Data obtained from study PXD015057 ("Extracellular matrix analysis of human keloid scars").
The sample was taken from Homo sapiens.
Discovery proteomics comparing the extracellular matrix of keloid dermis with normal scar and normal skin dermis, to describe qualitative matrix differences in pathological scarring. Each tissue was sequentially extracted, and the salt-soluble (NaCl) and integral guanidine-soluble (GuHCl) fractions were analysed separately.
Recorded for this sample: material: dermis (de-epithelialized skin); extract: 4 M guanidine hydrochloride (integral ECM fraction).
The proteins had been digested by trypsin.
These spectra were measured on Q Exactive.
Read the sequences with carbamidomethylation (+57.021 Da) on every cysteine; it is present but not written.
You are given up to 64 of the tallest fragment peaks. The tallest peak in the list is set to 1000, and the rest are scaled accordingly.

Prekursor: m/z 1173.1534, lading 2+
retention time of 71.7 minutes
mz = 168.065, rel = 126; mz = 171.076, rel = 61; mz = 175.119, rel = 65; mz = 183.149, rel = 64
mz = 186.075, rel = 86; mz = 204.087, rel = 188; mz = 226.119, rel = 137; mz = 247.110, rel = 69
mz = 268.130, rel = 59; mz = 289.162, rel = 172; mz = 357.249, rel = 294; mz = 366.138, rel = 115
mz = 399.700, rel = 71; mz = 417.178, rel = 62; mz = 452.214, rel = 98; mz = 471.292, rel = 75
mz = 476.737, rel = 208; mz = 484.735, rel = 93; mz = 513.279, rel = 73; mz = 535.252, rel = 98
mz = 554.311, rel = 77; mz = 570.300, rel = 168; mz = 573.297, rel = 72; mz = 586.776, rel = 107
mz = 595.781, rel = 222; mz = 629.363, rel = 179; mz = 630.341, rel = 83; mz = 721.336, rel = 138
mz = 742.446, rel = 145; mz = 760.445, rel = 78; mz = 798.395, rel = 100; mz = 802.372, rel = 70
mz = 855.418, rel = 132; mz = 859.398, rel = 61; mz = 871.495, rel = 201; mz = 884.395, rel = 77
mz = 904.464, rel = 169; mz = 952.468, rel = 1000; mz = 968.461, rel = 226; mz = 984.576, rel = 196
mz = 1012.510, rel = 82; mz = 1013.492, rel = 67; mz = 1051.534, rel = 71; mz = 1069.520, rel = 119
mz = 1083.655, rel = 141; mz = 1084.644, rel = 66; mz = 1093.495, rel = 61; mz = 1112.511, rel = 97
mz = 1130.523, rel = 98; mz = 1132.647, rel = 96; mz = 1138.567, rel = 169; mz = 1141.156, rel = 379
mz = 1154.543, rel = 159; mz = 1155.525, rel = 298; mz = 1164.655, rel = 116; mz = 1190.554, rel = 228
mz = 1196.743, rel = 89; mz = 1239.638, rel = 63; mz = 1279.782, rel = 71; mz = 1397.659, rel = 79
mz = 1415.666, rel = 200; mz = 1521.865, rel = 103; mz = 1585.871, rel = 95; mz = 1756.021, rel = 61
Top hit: KVTFNGLNQM(ox)IVIELGTNPLK, probability 0.90
Precursor mass error: +4.2 ppm
Source protein: Decorin (DCN, P07585)
Taxon: Homo sapiens
Neutral mass: 2344.292 Da
Order not fixed by the main ion series: K1-L7, N8-M10, G16-T17, P19-K21
Identified fragments: {"357.249": "y(3)", "471.292": "y(4)", "573.297": "b(5)-NH3", "629.363": "y(6)", "742.446": "y(7)", "760.445": "b(7)", "871.495": "y(8)", "984.576": "y(9)", "1083.655": "y(10)", "1141.156": "precursor-CH4SO^2", "1164.655": "precursor-NH3^2", "1196.743": "y(11)", "1521.865": "y(14)-CH4SO", "1585.871": "y(14)"}